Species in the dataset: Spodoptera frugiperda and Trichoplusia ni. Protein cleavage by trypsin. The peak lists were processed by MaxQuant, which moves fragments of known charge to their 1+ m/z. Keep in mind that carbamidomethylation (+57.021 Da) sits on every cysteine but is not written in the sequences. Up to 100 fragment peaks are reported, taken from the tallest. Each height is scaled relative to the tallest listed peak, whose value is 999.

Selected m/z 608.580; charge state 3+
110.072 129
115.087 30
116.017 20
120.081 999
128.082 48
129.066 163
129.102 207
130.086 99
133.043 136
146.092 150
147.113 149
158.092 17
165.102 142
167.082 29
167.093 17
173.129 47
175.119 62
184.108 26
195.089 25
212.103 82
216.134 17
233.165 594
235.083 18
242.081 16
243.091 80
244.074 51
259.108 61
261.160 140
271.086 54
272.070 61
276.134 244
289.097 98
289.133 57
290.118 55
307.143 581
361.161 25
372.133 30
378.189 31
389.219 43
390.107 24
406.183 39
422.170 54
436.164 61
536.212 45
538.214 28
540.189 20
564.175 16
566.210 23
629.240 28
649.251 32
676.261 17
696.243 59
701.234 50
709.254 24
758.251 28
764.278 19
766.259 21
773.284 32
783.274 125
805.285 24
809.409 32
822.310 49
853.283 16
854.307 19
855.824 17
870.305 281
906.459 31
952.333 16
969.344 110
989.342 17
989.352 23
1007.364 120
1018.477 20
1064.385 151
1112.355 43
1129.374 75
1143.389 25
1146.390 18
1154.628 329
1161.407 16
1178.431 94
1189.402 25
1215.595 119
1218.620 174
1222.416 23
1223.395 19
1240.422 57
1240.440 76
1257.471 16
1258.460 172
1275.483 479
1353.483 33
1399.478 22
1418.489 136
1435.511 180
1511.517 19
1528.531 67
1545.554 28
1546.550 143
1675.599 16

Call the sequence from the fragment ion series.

The precursor, m/z 608.580 with charge state 3+, has neutral mass 1822.718 Da.

For the y series, read from the C-terminus and start from water plus a proton (19.018):
y1 147.113: +128.095 = K
y2 307.143: +160.030 = C(+57.02)
y3 422.170: +115.027 = D
y4 536.212: +114.042 = N
y5 696.243: +160.031 = C(+57.02)
y6 783.274: +87.031 = S
y7 870.305: +87.031 = S
y8 1007.364: +137.059 = H
y9 1064.385: +57.021 = G
y10 1178.431: +114.046 = N
y11 1275.483: +97.052 = P
y12 1435.511: +160.028 = C(+57.02)
How far from the last y ion to MH+? 388.21 = an unresolved gap

b fragments, read from the N-terminus, starting with one proton (1.007):
b2 261.160: +260.153 = possibly F + L/I
b3 389.219: +128.059 = Q

The steps fix <260.153>QCPNGHSSCNDCK, where a mass stands for residues that they leave open.

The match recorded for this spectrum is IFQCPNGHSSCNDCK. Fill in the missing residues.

- IF: calculated 260.152, observed 260.153
Its calculated mass is 1822.719 Da, and the precursor gives 1822.718.

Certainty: confident, 99%
Assignments:
147.113: y1
307.143: y2
422.170: y3
536.212: y4
696.243: y5
783.274: y6
870.305: y7
1007.364: y8
1064.385: y9
1178.431: y10
1275.483: y11
1435.511: y12
855.824: y14 2+
261.160: b2
389.219: b3
129.102: y1-H2O
130.086: y1-NH3
289.133: y2-H2O
290.118: y2-NH3
853.283: y7-NH3
989.352: y8-H2O
1161.407: y10-NH3
1257.471: y11-H2O
1258.460: y11-NH3
629.240: y11-H2O 2+
1418.489: y12-NH3
709.254: y12-H2O 2+
1545.554: y13-H2O
1546.550: y13-NH3
773.284: y13-H2O 2+
233.165: a2
167.093: internal-GH-CO
184.108: internal-PN-CO
195.089: internal-GH
212.103: internal-PN
276.134: internal-FQ
289.097: internal-QC
372.133: internal-CPN
390.107: internal-CND
406.183: internal-PNGH
436.164: internal-FQC
110.072: imm. H
120.081: imm. F
133.043: imm. C(cam)